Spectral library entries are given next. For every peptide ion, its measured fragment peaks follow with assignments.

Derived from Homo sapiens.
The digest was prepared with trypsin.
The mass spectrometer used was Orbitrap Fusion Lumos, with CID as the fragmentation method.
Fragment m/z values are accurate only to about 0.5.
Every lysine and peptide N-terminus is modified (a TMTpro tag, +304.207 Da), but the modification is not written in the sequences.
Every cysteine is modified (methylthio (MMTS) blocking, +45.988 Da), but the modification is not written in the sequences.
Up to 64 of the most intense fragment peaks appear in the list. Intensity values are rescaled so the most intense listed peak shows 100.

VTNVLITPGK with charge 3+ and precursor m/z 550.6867
303.24	38	y3²⁺
304.24	1	?
353.66	16	y4²⁺
354.28	5	?
359.73	1	?
402.37	13	?
410.32	2	y5²⁺
416.25	8	b5²⁺
424.21	3	?
451.31	8	y1
452.59	3	?
458.87	1	?
463.75	1	?
466.96	1	?
472.08	1	?
472.96	36	b6²⁺
491.82	2	?
501.32	2	?
507.35	1	?
508.38	23	y2
509.35	6	y2 isotope
514.42	3	b7-H2O²⁺
522.48	8	?
523.44	100	b7²⁺
524.43	2	?
530.15	3	?
532.48	1	?
536.54	2	?
539.10	2	?
541.64	3	?
544.72	14	prec-H2O³⁺
562.95	4	b8-H2O²⁺
571.93	16	b8²⁺
600.47	5	b9²⁺
604.43	3	?
605.39	55	y3
606.37	12	y3 isotope
607.43	3	?
706.39	10	y4
707.44	3	y4 isotope
718.38	2	b4
746.37	2	?
819.56	1	y5
831.56	7	b5
832.51	1	b5 isotope
847.52	8	?
848.52	2	?
944.56	7	b6
945.51	3	b6 isotope
1045.66	14	b7
1046.67	5	b7 isotope
Confidence: confident